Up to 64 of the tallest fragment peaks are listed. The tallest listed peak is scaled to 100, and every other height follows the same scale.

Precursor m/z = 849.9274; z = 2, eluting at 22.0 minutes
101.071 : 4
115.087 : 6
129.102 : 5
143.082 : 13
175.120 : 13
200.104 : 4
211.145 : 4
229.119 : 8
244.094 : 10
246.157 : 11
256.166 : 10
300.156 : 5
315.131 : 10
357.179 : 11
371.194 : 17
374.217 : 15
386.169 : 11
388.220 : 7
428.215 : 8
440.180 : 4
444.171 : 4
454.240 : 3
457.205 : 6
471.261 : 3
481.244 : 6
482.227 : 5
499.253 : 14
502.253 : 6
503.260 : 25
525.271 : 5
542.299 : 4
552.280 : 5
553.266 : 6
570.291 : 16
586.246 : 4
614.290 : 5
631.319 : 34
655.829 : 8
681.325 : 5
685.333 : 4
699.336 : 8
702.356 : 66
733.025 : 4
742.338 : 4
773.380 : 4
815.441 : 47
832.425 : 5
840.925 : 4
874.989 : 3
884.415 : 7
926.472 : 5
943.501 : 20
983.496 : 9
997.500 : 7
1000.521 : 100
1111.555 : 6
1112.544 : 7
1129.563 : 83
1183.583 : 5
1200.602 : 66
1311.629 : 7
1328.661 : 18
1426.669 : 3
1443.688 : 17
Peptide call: AALDQAEGQLAQEQAR
Assignment confidence: firm
Other contenders: none found
Molecular formula: C69H115N23O27 | Calculated mass: 1697.8333 Da | Intensity explained: 93% | Protein match: Efflux transporter, RND family, MFP subunit (DVU_0060, Q72G03) | Position in protein: 104-119 | Measured neutral mass: 1697.840 Da | Residues the ladder does not order: none
Peaks accounted for:
101.071 : 4 imm(Q)
115.087 : 6 a2+
129.102 : 5 ?
143.082 : 13 b2+
175.120 : 13 y1+
200.104 : 4 int. QA
211.145 : 4 ?
229.119 : 8 int. LD
244.094 : 10 int. DQ
246.157 : 11 y2+
256.166 : 10 b3+
300.156 : 5 int. ALD
315.131 : 10 int. DQA
357.179 : 11 int. LDQ
371.194 : 17 b4+
374.217 : 15 y3+
386.169 : 11 int. QEQ
388.220 : 7 ?
428.215 : 8 int. ALDQ
440.180 : 4 ?
444.171 : 4 int. DQAE
454.240 : 3 ?
457.205 : 6 int. AQEQ
471.261 : 3 a5+
481.244 : 6 b5-H2O+
482.227 : 5 b5-NH3+
499.253 : 14 b5+
502.253 : 6 ?
503.260 : 25 y4+
525.271 : 5 ?
542.299 : 4 a6+
552.280 : 5 b6-H2O+
553.266 : 6 b6-NH3+
570.291 : 16 b6+
586.246 : 4 ?
614.290 : 5 y5-NH3+
631.319 : 34 y5+
655.829 : 8 y12-H2O++
681.325 : 5 b7-H2O+
685.333 : 4 y6-NH3+
699.336 : 8 b7+
702.356 : 66 y6+
733.025 : 4 ?
742.338 : 4 ?
773.380 : 4 ?
815.441 : 47 y7+
832.425 : 5 ?
840.925 : 4 precursor-H2O++
874.989 : 3 ?
884.415 : 7 b9+
926.472 : 5 y8-NH3+
943.501 : 20 y8+
983.496 : 9 y9-NH3+
997.500 : 7 b10+
1000.521 : 100 y9+
1111.555 : 6 y10-H2O+
1112.544 : 7 y10-NH3+
1129.563 : 83 y10+
1183.583 : 5 y11-NH3+
1200.602 : 66 y11+
1311.629 : 7 y12-NH3+
1328.661 : 18 y12+
1426.669 : 3 y13-NH3+
1443.688 : 17 y13+

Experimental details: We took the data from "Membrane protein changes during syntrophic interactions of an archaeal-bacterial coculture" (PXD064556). The study's record names Nitratidesulfovibrio vulgaris str. Hildenborough and Methanococcus maripaludis S2. The study examines how membrane proteins change when the methanogenic archaeon Methanococcus maripaludis grows in syntrophic coculture with the bacterium Desulfovibrio vulgaris. Monocultures of each partner and cocultures were grown anaerobically in CCMA medium to stationary phase, in 5 biological replicates each, and analysed by label-free proteomics. Recorded for this sample: material: whole cells; medium: CCMA medium, anaerobic, 37 °C; time: stationary phase. Proteins were cut into peptides with trypsin. The fragmentation method was HCD, and the measurements were made on Orbitrap Exploris 480.